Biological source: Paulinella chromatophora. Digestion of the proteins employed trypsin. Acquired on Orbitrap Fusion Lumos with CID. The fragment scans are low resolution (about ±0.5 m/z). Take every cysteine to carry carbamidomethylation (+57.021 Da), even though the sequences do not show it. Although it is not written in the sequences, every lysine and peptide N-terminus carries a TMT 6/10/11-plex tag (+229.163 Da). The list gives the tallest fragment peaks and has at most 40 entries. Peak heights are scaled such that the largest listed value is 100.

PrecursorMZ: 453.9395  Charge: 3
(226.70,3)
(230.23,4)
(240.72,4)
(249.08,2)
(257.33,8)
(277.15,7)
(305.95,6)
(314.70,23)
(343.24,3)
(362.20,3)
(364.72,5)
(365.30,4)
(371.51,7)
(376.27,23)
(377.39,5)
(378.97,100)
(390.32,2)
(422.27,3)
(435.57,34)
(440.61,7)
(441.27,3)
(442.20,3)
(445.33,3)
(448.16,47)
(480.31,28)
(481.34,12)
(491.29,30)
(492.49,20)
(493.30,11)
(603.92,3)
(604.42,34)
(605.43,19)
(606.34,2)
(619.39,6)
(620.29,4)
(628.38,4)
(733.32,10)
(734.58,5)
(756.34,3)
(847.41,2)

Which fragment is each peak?
376.27,y1 +K
491.29,y2 +D
604.42,y3 +L
733.32,y4 +E
343.24,b1 +I
480.31,b2 +H
240.72,b2 2+
756.34,b4 +FE
378.97,b4 2+
435.57,b5 2+ +L
448.16,parent-H2O 3+
377.39,y1 M+1
481.34,b2 M+1

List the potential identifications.
* IHFELDK - 0.99

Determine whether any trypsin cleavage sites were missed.
No, none.